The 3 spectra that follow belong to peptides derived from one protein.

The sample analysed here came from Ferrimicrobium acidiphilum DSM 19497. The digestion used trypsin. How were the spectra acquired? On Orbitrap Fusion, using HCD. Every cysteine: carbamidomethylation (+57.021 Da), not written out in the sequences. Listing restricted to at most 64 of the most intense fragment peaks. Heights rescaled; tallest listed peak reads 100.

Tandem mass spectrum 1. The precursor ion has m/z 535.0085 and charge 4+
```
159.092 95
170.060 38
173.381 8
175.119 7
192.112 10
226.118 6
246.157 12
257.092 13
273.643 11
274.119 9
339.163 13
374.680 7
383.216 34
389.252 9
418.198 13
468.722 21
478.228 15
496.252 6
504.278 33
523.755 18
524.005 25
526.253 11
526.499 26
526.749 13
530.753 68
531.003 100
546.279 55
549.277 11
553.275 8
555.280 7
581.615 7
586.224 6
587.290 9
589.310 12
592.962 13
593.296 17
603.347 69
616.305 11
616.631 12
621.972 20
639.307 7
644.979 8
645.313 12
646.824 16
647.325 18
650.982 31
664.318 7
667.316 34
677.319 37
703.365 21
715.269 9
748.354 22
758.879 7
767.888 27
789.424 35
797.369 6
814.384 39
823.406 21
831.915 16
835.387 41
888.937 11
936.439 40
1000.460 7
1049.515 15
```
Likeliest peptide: WSSNQELDKLTSAMYHAR - confident
Identified fragments:
y1+	175.119
y2+	246.157
y3+	383.216
y3++	192.112
y4+	546.279
y4++	273.643
y5+	677.319
y5++	339.163
y6+	748.354
y6++	374.680
y7+	835.387
y7++	418.198
y8+	936.439
y8++	468.722
y9+	1049.515
y10++	589.310
y11++	646.824
y12++	703.365
y13++	767.888
y14++	831.915
y15++	888.937
y15+++	592.962
y16+++	621.972
y17+++	650.982
b2+	274.119
y13-H2O++	758.879
y14-NH3++	823.406
b5-NH3+	586.224
b6-NH3+	715.269
p-NH3++++	530.753
immonium W	159.092
p-NH3++++ isotope	531.003
y15+++ isotope	593.296
y11++ isotope	647.325

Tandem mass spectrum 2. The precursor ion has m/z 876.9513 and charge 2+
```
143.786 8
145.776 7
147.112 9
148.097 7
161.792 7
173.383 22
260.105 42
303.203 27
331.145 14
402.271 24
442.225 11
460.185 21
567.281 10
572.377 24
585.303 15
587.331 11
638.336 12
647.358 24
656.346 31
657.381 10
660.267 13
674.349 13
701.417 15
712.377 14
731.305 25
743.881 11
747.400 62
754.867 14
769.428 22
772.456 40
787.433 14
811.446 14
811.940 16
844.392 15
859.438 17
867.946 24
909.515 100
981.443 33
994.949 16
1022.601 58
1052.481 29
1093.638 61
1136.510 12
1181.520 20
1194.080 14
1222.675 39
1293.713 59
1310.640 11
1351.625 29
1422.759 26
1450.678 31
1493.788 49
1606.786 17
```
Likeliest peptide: MQAEAEALHAEGIVGVK - confident
Identified fragments:
y1+	147.112
y3+	303.203
y4+	402.271
y6+	572.377
y7+	701.417
y8+	772.456
y9+	909.515
y10+	1022.601
y11+	1093.638
y12+	1222.675
y13+	1293.713
y13++	647.358
y14+	1422.759
y15+	1493.788
y15++	747.400
b2+	260.105
b3+	331.145
b4+	460.185
b6+	660.267
b7+	731.305
b8+	844.392
b9+	981.443
b10+	1052.481
b11+	1181.520
b13+	1351.625
b14+	1450.678
b16+	1606.786
p-H2O++	867.946

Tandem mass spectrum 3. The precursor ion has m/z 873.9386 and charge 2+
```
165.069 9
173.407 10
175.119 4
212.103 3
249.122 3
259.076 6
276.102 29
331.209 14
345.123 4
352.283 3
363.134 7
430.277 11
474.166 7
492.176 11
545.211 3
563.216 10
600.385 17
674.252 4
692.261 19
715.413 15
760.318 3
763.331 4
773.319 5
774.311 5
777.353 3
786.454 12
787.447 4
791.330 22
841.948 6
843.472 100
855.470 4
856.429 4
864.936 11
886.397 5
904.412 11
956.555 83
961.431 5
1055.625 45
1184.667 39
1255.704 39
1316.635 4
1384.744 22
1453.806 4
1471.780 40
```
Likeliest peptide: M[+15.9949]QSEAEVLGADGIVGVR - confident
Identified fragments:
y1+	175.119
y3+	331.209
y4+	430.277
y6+	600.385
y7+	715.413
y8+	786.454
y9+	843.472
y10+	956.555
y11+	1055.625
y12+	1184.667
y13+	1255.704
y14+	1384.744
y15+	1471.780
b2+	276.102
b3+	363.134
b4+	492.176
b5+	563.216
b6+	692.261
b7+	791.330
b8+	904.412
b9+	961.431
b2-CH4SO+	212.103
b2-NH3+	259.076
b3-H2O+	345.123
b4-H2O+	474.166
b5-H2O+	545.211
b6-H2O+	674.252
b7-H2O+	773.319
b8-H2O+	886.397
a7+	763.331
p-CH4SO++	841.948
p-H2O++	864.936

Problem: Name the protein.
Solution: Heavy metal-binding domain-containing protein (FEAC_28580, A0A0D8FQK1).

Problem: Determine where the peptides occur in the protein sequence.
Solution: WSSNQELDKLTSAMYHAR (71-88), MQSEAEVLGADGIVGVR (95-111), MQAEAEALHAEGIVGVK (216-232).

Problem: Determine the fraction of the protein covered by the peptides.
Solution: Covered residues: 52/275 (19%).